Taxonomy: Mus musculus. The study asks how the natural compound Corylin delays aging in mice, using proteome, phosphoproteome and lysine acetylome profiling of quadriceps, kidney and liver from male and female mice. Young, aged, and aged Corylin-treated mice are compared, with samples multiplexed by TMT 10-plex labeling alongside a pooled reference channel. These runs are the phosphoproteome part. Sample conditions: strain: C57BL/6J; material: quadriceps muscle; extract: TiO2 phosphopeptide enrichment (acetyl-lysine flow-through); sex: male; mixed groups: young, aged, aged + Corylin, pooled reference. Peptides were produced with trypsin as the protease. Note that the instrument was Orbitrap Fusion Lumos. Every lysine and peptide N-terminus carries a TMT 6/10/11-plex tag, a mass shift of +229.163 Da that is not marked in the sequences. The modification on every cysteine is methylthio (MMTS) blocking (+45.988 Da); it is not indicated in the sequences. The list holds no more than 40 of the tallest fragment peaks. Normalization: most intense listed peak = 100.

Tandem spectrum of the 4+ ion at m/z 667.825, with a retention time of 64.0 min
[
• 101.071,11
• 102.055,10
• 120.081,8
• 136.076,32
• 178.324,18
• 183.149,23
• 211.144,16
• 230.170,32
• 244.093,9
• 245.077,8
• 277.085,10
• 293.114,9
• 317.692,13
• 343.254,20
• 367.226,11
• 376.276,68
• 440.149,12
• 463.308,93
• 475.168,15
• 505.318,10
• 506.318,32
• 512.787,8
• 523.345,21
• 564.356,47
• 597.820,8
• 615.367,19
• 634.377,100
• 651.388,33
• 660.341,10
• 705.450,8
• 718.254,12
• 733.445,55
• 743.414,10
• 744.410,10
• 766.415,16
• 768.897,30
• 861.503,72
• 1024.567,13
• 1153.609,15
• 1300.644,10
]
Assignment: LYQVQYEM[+15.9949]PLCDQDSTSK
Match confidence: confident
Formula: C109[13C]8H184N24[15N]2O38S3
Monoisotopic mass: 2667.2636 Da
Share of listed intensity explained: 81%
Bonds covered: 13 of 17
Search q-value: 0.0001
Protein's organism: Mus musculus
Precursor neutral mass: 2667.271 Da
Explained peaks:
- 376.276: y_1 +K
- 463.308: y_2 +S
- 564.356: y_3 +T
- 651.388: y_4 +S
- 766.415: y_5 +D
- 343.254: b_1 +L
- 506.318: b_2 +Y
- 634.377: b_3 +Q
- 733.445: b_4 +V
- 861.503: b_5 +Q
- 1024.567: b_6 +Y
- 1153.609: b_7 +E
- 1300.644: b_8 +M[+15.9949]
- 705.450: a_4
- 183.149: PL-CO internal
- 211.144: PL internal
- 244.093: DQ internal
- 277.085: EM[+15.9949] internal
- 293.114: YE internal
- 440.149: YEM[+15.9949] internal
- 475.168: PLCD internal
- 718.254: PLCDQD internal
- 101.071: imm(Q)
- 102.055: imm(E)
- 136.076: imm(Y)
- 230.170: cleaved tag